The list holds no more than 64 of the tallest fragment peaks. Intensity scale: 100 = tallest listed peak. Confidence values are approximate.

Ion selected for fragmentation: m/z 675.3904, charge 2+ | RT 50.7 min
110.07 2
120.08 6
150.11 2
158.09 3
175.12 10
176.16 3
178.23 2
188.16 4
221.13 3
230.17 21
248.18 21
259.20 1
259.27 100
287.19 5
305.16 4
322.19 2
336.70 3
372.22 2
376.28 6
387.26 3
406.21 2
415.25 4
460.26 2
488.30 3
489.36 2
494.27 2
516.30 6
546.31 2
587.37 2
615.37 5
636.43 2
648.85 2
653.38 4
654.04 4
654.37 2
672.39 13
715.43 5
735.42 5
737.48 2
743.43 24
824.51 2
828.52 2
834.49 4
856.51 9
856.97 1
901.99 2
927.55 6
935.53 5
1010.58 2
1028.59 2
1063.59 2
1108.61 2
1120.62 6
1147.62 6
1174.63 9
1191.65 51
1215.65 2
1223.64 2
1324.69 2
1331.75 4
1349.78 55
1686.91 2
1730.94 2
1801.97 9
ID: [TMT6plex]-GQTVGAIATFR 0.99
Mods: a TMT 6/10/11-plex tag on the N-terminus
Bond coverage: 10 of 10
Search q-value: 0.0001
Protein: Sensor histidine kinase MalK (malK, O05250)
Residues: 301-311
Taxon: Bacillus subtilis
Order not shown by the fragments: none
Labelled peaks: 175.12 = y1 | 322.19 = y2 | 494.27 = y4 | 735.42 = y7 | 834.49 = y8 | 935.53 = y9 | 1063.59 = y10 | 287.19 = b1 | 415.25 = b2 | 516.30 = b3 | 615.37 = b4 | 672.39 = b5 | 743.43 = b6 | 856.51 = b7 | 927.55 = b8 | 1028.59 = b9 | 158.09 = y1-NH3 | 305.16 = y2-NH3 | 406.21 = y3-NH3 | 654.37 = b5-H2O | 1010.58 = b9-H2O | 259.20 = a1 | 387.26 = a2 | 488.30 = a3 | 587.37 = a4 | 715.43 = a6 | 828.52 = a7 | 1349.78 = precursor | 120.08 = Imm-F | 230.17 = cleaved tag

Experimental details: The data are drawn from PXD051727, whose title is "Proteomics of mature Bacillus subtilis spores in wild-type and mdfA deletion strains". Source organism: Bacillus subtilis PY79. Conditions of this sample: strain: PY79; material: mature spores; extract: high pH reversed-phase peptide fraction; fraction: 6. Protease for the digest: trypsin. The mass spectrometer used for acquisition was Orbitrap Fusion.